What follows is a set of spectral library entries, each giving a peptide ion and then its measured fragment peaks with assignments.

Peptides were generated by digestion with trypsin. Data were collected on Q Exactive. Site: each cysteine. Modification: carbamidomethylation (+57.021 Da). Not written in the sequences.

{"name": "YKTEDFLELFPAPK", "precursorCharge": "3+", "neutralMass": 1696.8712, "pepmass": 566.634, "peaks": {"102.055": [145, "immonium E"],"110.072": 53,"114.728": 26,"120.081": [999, "immonium F"],"129.103": [430, "y1-H2O"],"130.087": [74, "y1-NH3"],"136.076": [209, "immonium Y"],"137.750": 30,"141.103": [28, "int(PA-CO)"],"143.118": 48,"147.113": [286, "y1"],"160.493": 44,"169.098": [47, "int(PA)"],"175.119": 53,"185.129": 31,"187.143": 30,"197.129": 40,"206.631": [34, "y4(2+)"],"215.139": [97, "int(LE-CO)"],"226.155": [140, "y2-H2O"],"232.192": 31,"233.165": 80,"235.108": 130,"243.133": [124, "int(LE)"],"244.143": 25,"244.166": [798, "y2"],"292.165": [36, "b2"],"295.141": 31,"315.202": [40, "y3"],"316.165": [33, "int(FPA)"],"346.125": [63, "int(TED)"],"412.255": [498, "y4"],"443.135": 117,"477.235": 40,"511.582": 45,"559.327": [75, "y5"],"592.330": 49,"672.411": [46, "y6"],"783.447": [47, "y7-H2O"]}}
Match confidence: confident, 99%

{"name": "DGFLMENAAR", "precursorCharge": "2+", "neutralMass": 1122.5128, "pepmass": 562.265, "peaks": {"102.054": [16, "immonium E"],"110.072": 50,"120.081": [999, "immonium F"],"129.066": 34,"129.103": 159,"136.076": 95,"143.118": 11,"147.113": 39,"158.092": [39, "y1-NH3"],"159.092": 11,"169.133": 16,"173.128": 16,"175.119": [146, "y1"],"201.123": 44,"204.134": 19,"205.100": 19,"207.113": 179,"213.086": 13,"215.139": 13,"217.136": 19,"233.166": 19,"235.085": 11,"235.107": 44,"240.097": 30,"244.165": 14,"261.090": [26, "int(ME)"],"304.162": 70,"318.183": [14, "int(GFL)"],"320.124": [72, "b3"],"350.134": 48,"351.201": 20,"355.199": 14,"431.236": [84, "y4"],"443.857": 29,"466.226": 17,"529.763": 16,"560.277": [115, "y5"],"578.291": 15,"691.318": [308, "y6"],"804.405": [173, "y7"],"846.428": 32,"1058.508": 30}}
Match confidence: confident, 99%